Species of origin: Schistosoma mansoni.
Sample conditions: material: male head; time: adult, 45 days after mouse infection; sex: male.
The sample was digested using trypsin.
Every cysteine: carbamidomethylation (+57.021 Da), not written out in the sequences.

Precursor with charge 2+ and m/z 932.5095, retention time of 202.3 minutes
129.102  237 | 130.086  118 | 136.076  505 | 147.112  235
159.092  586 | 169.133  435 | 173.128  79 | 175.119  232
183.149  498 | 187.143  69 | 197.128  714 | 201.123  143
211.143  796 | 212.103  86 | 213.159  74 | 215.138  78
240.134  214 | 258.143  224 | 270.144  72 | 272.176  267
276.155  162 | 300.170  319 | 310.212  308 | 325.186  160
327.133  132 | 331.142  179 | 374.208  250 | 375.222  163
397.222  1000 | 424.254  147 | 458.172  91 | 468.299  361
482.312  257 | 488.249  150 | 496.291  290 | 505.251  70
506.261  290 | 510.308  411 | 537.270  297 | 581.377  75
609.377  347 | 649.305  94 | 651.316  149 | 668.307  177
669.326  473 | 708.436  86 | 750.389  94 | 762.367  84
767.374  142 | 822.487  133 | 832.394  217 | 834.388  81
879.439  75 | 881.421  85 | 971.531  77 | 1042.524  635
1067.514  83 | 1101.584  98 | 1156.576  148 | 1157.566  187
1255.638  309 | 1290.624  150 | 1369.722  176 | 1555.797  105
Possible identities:
- VPLWIVNPLYYMVEK (0.99)
Formula: C92H138N18O21S; Precursor error: +2.1 ppm; Explained intensity: 81%; Bond coverage: 12 of 14; Neutral mass: 1863.004 Da; Order not fixed by the main ion series: V1-P2, P8-L9
Peak assignments: {"147.112": "y1", "276.155": "y2", "375.222": "y3", "506.261": "y4", "669.326": "y5", "832.394": "y6", "1042.524": "y8", "1156.576": "y9", "1255.638": "y10", "197.128": "b2", "310.212": "b3", "496.291": "b4", "609.377": "b5", "708.436": "b6", "822.487": "b7", "129.102": "y1-H2O", "130.086": "y1-NH3", "258.143": "y2-H2O", "488.249": "y4-H2O", "651.316": "y5-H2O", "169.133": "a2", "468.299": "a4", "581.377": "a5", "183.149": "int(PL-CO)", "211.143": "int(PL)", "212.103": "int(NP)", "213.159": "int(IV)", "272.176": "int(LW-CO)", "300.170": "int(LW)", "325.186": "int(NPL)", "327.133": "int(YY)", "374.208": "int(PLY)", "397.222": "int(PLW)", "424.254": "int(IVNP)", "458.172": "int(YYM)", "510.308": "int(PLWI)", "537.270": "int(PLYY)", "668.307": "int(PLYYM)", "767.374": "int(PLYYMV)", "136.076": "immonium Y", "159.092": "immonium W"}